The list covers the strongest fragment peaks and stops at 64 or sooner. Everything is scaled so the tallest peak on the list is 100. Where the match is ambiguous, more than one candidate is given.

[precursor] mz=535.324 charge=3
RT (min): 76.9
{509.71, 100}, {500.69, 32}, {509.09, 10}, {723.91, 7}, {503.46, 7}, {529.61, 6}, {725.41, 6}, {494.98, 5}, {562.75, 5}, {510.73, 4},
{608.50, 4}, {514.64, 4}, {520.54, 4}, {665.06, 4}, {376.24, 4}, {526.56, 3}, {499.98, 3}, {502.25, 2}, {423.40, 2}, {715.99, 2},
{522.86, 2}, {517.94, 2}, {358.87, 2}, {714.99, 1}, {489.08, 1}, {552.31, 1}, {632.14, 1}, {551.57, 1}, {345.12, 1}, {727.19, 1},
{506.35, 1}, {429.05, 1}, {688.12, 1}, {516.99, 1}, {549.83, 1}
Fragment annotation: 509.71 -> y8++, 608.50 -> b6++, 665.06 -> b7++ +L
Putative IDs: {"[TMT6plex]-K[TMT6plex]EEAWLLTR": "very strong"}
Mods: a TMT 6/10/11-plex tag on the N-terminus and a TMT 6/10/11-plex tag on K1; Matched intensity: 47%; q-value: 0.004; Observed mass: 1602.950 Da; Residues the ladder does not order: E2-L6, T8-R9

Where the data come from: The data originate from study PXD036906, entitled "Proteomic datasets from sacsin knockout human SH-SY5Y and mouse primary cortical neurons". Organism: Mus musculus. Enzymatic digestion was performed using trypsin. Precursors were fragmented using CID. Fragment masses are of low resolution, good to about 0.5 m/z.